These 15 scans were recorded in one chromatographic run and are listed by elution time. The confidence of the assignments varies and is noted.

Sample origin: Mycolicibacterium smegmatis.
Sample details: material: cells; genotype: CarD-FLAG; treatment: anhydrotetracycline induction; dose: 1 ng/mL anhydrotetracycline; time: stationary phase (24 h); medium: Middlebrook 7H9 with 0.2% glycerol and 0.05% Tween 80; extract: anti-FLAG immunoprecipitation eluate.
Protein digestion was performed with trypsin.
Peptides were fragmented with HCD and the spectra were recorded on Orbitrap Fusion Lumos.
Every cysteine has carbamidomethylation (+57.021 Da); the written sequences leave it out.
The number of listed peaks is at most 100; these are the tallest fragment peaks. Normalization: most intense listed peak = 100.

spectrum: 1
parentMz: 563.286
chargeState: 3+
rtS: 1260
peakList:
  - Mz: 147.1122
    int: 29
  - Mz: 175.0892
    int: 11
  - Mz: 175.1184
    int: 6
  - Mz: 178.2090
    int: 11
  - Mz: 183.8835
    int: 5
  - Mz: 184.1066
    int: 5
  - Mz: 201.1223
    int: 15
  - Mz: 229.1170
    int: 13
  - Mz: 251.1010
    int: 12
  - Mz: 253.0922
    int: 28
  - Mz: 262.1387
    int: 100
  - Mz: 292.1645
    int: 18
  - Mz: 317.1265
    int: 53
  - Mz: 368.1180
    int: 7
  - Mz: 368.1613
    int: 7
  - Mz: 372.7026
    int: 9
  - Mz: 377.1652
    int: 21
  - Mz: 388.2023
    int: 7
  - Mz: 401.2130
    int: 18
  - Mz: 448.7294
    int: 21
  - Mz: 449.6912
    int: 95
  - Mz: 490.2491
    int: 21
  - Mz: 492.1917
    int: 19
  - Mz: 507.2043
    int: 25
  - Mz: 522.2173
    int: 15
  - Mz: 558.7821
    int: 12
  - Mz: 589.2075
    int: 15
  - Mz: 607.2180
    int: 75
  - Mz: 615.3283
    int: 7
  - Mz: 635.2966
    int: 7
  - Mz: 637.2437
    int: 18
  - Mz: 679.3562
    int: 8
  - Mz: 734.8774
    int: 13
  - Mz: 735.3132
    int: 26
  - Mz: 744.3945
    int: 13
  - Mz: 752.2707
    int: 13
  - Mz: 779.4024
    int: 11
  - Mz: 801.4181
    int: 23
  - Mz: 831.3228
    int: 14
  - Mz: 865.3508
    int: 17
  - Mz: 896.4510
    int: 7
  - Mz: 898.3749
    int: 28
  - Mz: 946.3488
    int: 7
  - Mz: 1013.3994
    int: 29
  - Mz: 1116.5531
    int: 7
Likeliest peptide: MAQQIDSLGPENTKR [90%]
Molecular formula: C69H118N22O25S; From protein: Polyribonucleotide nucleotidyltransferase (pnp, A0QVQ5); Species: Mycolicibacterium smegmatis; Precursor neutral mass: 1686.836 Da
Identified fragments: y1 (175.1184); y6 (744.3945); y6++ (372.7026); y7 (801.4181); y7++ (401.2130); y10 (1116.5531); y10++ (558.7821); y11++ (615.3283); y12++ (679.3562); y13-NH3++ (734.8774); a2 (175.0892)

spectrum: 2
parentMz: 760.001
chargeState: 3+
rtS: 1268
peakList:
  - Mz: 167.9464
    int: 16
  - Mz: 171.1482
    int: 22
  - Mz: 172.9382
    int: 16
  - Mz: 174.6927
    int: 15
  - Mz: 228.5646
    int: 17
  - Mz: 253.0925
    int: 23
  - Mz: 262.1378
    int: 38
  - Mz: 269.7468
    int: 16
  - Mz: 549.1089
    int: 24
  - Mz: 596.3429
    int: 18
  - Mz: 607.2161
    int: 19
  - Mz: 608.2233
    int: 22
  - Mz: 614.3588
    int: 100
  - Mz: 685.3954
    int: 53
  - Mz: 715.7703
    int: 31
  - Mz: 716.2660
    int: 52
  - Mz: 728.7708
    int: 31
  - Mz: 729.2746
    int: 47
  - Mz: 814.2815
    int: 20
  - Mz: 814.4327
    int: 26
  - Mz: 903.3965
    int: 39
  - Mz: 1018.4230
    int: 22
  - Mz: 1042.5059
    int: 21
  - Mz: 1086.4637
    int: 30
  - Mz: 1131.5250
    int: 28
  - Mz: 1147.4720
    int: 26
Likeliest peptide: AREEMSGAADESDDEAPAGTIR [90%]
Molecular formula: C89H144N28O40S; From protein: Fatty acid synthase (MSMEI_4637, I7GCU8); Species: Mycolicibacterium smegmatis; Precursor neutral mass: 2276.981 Da
Identified fragments: y6 (614.3588); y7 (685.3954); y8 (814.4327); y11 (1131.5250); b9 (903.3965); b10 (1018.4230); b11 (1147.4720); y6-H2O (596.3429)

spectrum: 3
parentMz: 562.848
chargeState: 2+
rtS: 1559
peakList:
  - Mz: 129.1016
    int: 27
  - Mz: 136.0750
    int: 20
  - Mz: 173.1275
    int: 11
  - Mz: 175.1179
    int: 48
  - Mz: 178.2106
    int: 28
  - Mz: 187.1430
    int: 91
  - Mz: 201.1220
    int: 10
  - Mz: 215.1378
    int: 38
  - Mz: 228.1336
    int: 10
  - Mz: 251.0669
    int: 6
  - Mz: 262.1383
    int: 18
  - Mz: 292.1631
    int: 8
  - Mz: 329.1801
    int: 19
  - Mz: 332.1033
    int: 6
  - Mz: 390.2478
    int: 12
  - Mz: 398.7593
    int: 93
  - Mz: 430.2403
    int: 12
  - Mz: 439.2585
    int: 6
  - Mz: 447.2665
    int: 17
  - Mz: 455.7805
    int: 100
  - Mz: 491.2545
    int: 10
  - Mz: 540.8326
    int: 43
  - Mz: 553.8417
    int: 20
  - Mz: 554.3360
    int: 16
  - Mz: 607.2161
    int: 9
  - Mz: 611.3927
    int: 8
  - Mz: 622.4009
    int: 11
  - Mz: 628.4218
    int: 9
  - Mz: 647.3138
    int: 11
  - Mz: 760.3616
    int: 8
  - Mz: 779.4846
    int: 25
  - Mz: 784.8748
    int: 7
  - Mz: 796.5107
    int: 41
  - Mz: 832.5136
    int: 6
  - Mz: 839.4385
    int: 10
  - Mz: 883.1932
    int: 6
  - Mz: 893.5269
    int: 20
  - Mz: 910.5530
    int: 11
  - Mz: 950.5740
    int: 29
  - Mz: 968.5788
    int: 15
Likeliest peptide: TINPALALRR [90%]
Molecular formula: C49H89N17O13; From protein: Nitrilase/cyanide hydratase and apolipoprotein N-acyltransferase (MSMEG_3347, A0QXL6); Species: Mycolicibacterium smegmatis; Precursor neutral mass: 1123.681 Da
Identified fragments: y1 (175.1179); y5 (628.4218); y7 (796.5107); y7++ (398.7593); y8 (910.5530); y8++ (455.7805); b2 (215.1378); b3 (329.1801); b9 (950.5740); y5-NH3 (611.3927); y7-NH3 (779.4846); y7-NH3++ (390.2478); y8-NH3 (893.5269); y8-NH3++ (447.2665); a2 (187.1430); parent-H2O++ (553.8417); parent-NH3++ (554.3360); IN internal (228.1336); PALALR internal (622.4009)

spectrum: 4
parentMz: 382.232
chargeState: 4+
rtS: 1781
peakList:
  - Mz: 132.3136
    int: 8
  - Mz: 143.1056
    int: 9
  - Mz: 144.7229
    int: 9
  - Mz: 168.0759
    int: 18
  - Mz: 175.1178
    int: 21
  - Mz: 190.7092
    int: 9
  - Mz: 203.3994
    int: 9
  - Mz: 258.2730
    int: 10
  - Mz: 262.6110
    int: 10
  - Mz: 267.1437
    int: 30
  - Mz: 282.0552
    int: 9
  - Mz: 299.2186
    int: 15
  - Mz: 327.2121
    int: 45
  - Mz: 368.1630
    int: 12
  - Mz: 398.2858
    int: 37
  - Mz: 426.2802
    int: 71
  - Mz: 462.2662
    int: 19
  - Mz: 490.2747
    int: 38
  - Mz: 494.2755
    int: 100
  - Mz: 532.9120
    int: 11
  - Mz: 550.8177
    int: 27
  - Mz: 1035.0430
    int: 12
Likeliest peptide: RVAVLGGNRIPFAR [90%]
Molecular formula: C68H116N24O16; From protein: 3-ketoacyl-CoA thiolase (MSMEG_0373, A0QPE8); Species: Mycolicibacterium smegmatis; Precursor neutral mass: 1524.899 Da
Identified fragments: y1 (175.1178); y4 (490.2747); y9++ (494.2755); y10++ (550.8177); b3 (327.2121); b4 (426.2802); a3 (299.2186); a4 (398.2858)

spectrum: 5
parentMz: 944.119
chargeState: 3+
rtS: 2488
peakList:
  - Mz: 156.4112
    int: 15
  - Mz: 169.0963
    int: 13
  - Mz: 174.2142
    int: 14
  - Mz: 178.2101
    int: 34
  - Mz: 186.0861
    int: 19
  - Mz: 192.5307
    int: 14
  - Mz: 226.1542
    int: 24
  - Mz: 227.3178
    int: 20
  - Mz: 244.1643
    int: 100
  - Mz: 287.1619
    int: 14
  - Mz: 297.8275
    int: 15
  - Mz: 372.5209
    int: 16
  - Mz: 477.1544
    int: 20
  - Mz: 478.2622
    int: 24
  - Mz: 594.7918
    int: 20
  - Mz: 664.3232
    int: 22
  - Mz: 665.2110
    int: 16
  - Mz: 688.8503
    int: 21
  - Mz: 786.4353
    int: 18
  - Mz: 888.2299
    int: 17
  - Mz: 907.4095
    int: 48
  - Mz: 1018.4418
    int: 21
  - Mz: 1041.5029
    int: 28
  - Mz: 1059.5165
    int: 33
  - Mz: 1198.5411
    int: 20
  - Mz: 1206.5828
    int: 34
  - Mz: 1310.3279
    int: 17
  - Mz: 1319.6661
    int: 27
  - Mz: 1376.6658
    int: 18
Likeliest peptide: TFGRPAGVEGSFLGAGQYQDQGEYAPK [90%]
Molecular formula: C126H184N34O41; From protein: Trypsin (MSMEG_5070, A0R2D2); Species: Mycolicibacterium smegmatis; Precursor neutral mass: 2829.335 Da
Identified fragments: y2 (244.1643); y4 (478.2622); y6 (664.3232); y8 (907.4095); y10 (1198.5411); b11 (1059.5165); b12 (1206.5828); b13 (1319.6661); b14++ (688.8503); y2-H2O (226.1542); y9-NH3 (1018.4418); b11-H2O (1041.5029); b12-H2O++ (594.7918); PA internal (169.0963); GQ internal (186.0861)

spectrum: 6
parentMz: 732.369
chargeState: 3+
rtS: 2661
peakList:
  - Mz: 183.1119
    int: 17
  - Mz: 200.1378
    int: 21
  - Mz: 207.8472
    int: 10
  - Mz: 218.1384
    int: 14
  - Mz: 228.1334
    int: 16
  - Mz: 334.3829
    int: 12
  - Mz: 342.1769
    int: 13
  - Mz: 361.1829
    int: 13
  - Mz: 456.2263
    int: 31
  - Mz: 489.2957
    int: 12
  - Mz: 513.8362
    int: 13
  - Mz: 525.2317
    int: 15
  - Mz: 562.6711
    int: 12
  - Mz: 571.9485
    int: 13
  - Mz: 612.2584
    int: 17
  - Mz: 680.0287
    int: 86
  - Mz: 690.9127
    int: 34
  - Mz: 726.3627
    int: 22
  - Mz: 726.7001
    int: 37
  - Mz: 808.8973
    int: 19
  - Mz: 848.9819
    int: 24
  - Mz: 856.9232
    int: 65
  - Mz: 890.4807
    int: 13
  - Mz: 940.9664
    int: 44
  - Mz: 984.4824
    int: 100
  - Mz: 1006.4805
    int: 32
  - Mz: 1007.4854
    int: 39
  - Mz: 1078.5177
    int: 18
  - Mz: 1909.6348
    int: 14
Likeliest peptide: QVSPAPPPREMDMLLTAGER [90%]
Molecular formula: C93H155N27O30S2; From protein: Aspartokinase (ask, I7GFK4); Species: Mycolicibacterium smegmatis; Precursor neutral mass: 2194.085 Da
Identified fragments: y3 (361.1829); y8 (890.4807); y15++ (856.9232); y17++ (940.9664); y18++ (984.4824); b2 (228.1334); a2 (200.1378); parent-H2O+++ (726.3627); parent-H2O+++ iso1 (726.7001)

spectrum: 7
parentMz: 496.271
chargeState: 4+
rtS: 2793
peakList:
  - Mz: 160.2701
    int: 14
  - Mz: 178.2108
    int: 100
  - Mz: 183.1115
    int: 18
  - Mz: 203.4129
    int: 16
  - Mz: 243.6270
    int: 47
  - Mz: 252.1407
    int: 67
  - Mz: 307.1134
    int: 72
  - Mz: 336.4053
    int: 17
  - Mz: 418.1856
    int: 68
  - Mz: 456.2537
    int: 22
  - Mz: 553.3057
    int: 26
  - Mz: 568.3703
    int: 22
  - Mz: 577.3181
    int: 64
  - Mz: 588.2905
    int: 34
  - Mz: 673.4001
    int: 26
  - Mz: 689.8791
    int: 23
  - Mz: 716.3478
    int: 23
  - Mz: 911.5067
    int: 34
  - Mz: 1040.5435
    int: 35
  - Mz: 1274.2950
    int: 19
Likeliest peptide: RM[Oxidation]NIGQILETHLGWVAK [90%]
Molecular formula: C88H144N26O24S; From protein: DNA-directed RNA polymerase subunit beta (rpoB, P60281); Species: Mycolicibacterium smegmatis; Precursor neutral mass: 1981.055 Da
Identified fragments: y6 (673.4001); y8 (911.5067); y8++ (456.2537); y9 (1040.5435); y10++ (577.3181); b3 (418.1856); b5 (588.2905); b6 (716.3478)

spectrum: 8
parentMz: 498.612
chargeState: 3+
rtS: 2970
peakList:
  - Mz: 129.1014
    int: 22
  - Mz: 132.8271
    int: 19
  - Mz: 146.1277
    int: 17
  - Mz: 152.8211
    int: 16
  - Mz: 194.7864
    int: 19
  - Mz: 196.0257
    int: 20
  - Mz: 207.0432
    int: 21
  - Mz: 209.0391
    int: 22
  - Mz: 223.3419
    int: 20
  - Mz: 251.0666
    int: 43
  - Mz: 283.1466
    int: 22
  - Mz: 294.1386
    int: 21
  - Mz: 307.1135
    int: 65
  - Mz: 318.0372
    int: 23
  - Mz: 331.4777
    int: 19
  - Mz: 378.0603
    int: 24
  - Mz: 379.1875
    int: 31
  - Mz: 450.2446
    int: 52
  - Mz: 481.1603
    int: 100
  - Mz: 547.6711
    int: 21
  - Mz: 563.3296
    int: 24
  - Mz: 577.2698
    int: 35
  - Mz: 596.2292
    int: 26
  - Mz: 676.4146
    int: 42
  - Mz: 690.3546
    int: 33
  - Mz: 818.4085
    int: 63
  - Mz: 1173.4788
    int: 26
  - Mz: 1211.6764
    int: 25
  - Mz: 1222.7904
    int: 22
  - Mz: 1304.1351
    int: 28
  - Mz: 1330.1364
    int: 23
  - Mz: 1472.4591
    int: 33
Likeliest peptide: FRSDALQIIAFGR [90%]
Molecular formula: C68H108N20O18; From protein: von Willebrand factor type A (MSMEI_5359, I7FKG6); Species: Mycolicibacterium smegmatis; Precursor neutral mass: 1492.814 Da
Identified fragments: y4 (450.2446); y5 (563.3296); y6 (676.4146); b5 (577.2698); b6 (690.3546); b7 (818.4085)

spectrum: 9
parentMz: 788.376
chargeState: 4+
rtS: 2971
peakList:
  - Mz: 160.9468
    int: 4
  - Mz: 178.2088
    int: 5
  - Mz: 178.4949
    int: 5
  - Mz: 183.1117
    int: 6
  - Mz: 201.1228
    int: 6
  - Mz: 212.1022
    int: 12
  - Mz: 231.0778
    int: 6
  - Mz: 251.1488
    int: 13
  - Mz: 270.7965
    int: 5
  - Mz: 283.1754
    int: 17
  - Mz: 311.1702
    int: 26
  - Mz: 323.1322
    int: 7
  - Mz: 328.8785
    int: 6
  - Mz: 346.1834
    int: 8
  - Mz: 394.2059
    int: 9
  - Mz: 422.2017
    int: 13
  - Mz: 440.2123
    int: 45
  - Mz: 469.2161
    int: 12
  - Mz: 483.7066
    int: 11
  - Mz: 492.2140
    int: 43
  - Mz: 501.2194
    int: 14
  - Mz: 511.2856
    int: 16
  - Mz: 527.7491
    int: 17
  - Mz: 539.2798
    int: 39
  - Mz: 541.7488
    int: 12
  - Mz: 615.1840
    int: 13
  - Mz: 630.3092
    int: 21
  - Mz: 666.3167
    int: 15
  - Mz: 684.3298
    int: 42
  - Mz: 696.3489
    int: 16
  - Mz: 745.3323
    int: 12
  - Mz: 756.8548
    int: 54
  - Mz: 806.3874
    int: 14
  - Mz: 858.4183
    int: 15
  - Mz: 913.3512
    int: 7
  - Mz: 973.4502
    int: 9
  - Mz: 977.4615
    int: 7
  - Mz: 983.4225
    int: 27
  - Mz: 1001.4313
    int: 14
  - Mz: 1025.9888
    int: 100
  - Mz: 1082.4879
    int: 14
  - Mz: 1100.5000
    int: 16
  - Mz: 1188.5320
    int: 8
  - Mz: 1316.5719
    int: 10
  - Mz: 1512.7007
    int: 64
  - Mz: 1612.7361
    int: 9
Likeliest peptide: LHEGQTSM[Oxidation]TVPGGVEVPVEVDDIDHFGNR [90%]
Molecular formula: C134H208N38O48S; From protein: DNA-directed RNA polymerase subunit beta (rpoB, P60281); Species: Mycolicibacterium smegmatis; Precursor neutral mass: 3149.475 Da
Identified fragments: y3 (346.1834); y5 (630.3092); y6 (745.3323); y7 (858.4183); y8 (973.4502); y11 (1316.5719); y13 (1512.7007); y13++ (756.8548); y14++ (806.3874); y18++ (977.4615); y19++ (1025.9888); y19+++ (684.3298); b2 (251.1488); b6 (666.3167); b9 (1001.4313); b9++ (501.2194); b10 (1100.5000); b9-H2O (983.4225); b9-H2O++ (492.2140); b10-H2O (1082.4879); b10-H2O++ (541.7488); TV-H2O internal (183.1117); TV internal (201.1228); PGG internal (212.1022); VPGG internal (311.1702); PGGVE internal (440.2123); PGGVEV internal (539.2798)

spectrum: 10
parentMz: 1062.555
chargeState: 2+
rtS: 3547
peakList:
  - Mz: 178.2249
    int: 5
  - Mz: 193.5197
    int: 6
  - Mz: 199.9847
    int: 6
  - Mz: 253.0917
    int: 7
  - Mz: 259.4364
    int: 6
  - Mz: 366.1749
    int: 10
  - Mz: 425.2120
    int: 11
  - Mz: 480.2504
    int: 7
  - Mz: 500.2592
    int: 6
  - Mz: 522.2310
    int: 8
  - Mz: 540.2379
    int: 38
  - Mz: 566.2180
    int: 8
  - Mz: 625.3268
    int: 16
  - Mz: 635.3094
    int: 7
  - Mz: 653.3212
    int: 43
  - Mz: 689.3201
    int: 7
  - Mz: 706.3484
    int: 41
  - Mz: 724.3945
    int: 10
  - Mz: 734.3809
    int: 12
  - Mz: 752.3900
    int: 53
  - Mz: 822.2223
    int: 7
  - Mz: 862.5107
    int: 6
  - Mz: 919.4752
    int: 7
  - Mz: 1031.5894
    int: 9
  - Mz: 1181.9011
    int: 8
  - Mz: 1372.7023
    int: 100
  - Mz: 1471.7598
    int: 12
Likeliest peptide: SSIHDLVPEDILVPEGFTR [90%]
Molecular formula: C95H150N24O31; Precursor neutral mass: 2123.095 Da
Identified fragments: y4 (480.2504); y6 (706.3484); y9 (1031.5894); y12 (1372.7023); y13 (1471.7598); b4 (425.2120); b5 (540.2379); b6 (653.3212); b7 (752.3900); y6-NH3 (689.3201); b5-H2O (522.2310); b6-H2O (635.3094); b7-H2O (734.3809); a6 (625.3268); a7 (724.3945); HD internal (253.0917); IHD internal (366.1749)

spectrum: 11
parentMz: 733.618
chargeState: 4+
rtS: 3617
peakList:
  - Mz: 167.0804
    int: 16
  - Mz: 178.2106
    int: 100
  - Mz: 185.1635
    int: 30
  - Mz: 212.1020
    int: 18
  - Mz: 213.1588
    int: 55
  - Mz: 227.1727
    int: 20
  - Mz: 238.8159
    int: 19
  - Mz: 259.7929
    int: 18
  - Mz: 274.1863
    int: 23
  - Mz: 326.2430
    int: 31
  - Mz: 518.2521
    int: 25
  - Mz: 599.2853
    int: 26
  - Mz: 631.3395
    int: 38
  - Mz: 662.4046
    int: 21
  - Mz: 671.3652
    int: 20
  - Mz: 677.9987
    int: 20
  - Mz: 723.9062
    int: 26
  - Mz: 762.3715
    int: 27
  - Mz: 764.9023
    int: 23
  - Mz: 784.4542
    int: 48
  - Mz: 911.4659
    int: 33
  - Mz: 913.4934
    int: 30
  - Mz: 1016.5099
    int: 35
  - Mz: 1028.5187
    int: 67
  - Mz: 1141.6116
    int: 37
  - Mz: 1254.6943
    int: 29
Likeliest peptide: AMPMAIDAVPNPEIHNGLAVQMIDEVR [60%]; else something else [40%]
Precursor neutral mass: 2930.443 Da
Identified fragments: y2 (274.1863); y4 (518.2521); y5 (631.3395); y6 (762.3715); y18++ (1016.5099); y18+++ (677.9987)

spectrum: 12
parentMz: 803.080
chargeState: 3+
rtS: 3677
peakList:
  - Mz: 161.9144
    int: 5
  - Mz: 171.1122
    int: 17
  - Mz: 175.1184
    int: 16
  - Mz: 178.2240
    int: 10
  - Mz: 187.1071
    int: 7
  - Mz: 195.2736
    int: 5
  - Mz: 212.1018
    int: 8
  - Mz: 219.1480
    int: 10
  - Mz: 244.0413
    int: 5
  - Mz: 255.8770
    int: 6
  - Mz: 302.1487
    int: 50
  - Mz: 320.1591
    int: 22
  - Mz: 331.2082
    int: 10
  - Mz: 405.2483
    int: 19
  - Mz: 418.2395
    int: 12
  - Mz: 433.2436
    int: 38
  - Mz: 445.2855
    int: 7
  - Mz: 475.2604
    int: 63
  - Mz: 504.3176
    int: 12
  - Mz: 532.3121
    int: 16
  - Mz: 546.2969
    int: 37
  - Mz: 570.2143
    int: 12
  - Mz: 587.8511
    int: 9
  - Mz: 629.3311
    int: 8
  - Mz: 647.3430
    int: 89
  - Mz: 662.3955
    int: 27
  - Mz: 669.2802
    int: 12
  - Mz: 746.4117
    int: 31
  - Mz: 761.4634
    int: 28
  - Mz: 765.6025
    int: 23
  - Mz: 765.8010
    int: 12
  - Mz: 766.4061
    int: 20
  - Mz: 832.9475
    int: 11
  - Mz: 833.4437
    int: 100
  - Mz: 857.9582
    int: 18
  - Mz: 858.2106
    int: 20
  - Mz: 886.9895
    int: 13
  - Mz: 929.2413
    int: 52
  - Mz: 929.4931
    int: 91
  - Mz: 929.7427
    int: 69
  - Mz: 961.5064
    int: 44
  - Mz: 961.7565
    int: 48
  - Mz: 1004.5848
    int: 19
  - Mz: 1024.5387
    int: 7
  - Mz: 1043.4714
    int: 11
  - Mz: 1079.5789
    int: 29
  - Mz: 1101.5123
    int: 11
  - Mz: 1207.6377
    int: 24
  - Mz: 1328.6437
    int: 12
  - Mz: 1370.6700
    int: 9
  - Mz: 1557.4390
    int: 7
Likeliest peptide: ATFIVDPNNEVQFVSVTAGSVGR [99%]
Molecular formula: C106H167N29O35; From protein: Alkyl hydroperoxide reductase C (MSMEG_4891, A0R1V9); Species: Mycolicibacterium smegmatis; Precursor neutral mass: 2406.218 Da
Identified fragments: y1 (175.1184); y3 (331.2082); y4 (418.2395); y5 (475.2604); y6 (546.2969); y8 (746.4117); y9 (833.4437); y11 (1079.5789); y12 (1207.6377); b3 (320.1591); b4 (433.2436); b5 (532.3121); b6 (647.3430); b10 (1101.5123); b12 (1328.6437); b3-H2O (302.1487); b6-H2O (629.3311); a4 (405.2483); a5 (504.3176); VS internal (187.1071); PN internal (212.1018)

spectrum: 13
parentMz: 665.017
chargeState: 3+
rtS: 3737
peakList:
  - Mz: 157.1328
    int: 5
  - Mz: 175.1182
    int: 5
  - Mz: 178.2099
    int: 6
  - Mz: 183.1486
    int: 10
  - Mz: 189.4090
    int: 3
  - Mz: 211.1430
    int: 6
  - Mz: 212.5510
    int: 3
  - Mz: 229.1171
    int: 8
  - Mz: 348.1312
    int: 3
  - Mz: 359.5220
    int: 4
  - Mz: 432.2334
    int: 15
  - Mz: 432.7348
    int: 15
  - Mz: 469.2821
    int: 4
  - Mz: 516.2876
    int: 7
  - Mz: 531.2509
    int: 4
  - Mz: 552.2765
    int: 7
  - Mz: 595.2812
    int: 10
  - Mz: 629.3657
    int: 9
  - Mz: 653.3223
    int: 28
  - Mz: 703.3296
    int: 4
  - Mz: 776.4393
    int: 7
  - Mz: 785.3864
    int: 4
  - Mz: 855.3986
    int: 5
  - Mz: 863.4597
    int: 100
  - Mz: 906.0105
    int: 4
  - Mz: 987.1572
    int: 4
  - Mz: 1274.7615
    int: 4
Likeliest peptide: AINNGFSVVEVPITFTER [60%]; else something else [40%]
Precursor neutral mass: 1992.029 Da
Identified fragments: y1 (175.1182); y4 (552.2765); y5 (653.3223); y7 (863.4597); y7++ (432.2334); b8-H2O (785.3864); a2 (157.1328); PI-CO internal (183.1486); PI internal (211.1430); VE internal (229.1171); y7++ iso1 (432.7348)
Looks chimeric with: THNLEPYFESFINNLR, charge 3, m/z 665.33; its peaks: y4 (516.2876); b5 (595.2812); y6 (776.4393); b7 (855.3986)

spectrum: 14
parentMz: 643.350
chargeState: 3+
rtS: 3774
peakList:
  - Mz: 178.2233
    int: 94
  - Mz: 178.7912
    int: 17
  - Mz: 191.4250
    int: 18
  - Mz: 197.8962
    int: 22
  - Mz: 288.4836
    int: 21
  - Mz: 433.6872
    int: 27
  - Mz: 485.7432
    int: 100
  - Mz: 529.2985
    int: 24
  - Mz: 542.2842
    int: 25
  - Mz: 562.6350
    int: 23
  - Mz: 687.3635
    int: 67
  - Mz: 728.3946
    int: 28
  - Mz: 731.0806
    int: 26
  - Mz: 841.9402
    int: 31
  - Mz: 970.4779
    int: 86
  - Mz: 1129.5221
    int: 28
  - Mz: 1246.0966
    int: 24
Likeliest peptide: FVGLIDTVLPGEPIDQSK [60%]; else something else [40%]
Precursor neutral mass: 1927.028 Da
Identified fragments: y6 (687.3635); y9 (970.4779); y9++ (485.7432); y10++ (542.2842); b7-H2O (728.3946)

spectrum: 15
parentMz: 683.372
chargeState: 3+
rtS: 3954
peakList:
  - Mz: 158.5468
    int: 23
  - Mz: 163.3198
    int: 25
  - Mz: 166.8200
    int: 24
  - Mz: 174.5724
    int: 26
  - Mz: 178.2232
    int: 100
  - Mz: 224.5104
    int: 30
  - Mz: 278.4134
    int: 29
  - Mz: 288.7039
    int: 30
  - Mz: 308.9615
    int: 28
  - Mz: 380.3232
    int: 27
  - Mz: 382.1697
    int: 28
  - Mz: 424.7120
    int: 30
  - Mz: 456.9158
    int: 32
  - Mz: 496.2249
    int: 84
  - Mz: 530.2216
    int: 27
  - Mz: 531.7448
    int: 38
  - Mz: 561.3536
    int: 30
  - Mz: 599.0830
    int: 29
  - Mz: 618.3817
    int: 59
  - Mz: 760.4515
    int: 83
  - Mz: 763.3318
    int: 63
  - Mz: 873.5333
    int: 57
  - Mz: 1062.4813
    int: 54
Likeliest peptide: GHDLGDPAIDALLAAGITTVK [90%]
Molecular formula: C90H150N24O30; From protein: DNA-directed RNA polymerase subunit beta' (rpoC, A0QS66); Species: Mycolicibacterium smegmatis; Precursor neutral mass: 2047.094 Da
Identified fragments: y5 (561.3536); y6 (618.3817); y8 (760.4515); y9 (873.5333); b8 (763.3318); b8++ (382.1697); b10++ (496.2249); b11 (1062.4813); b11++ (531.7448)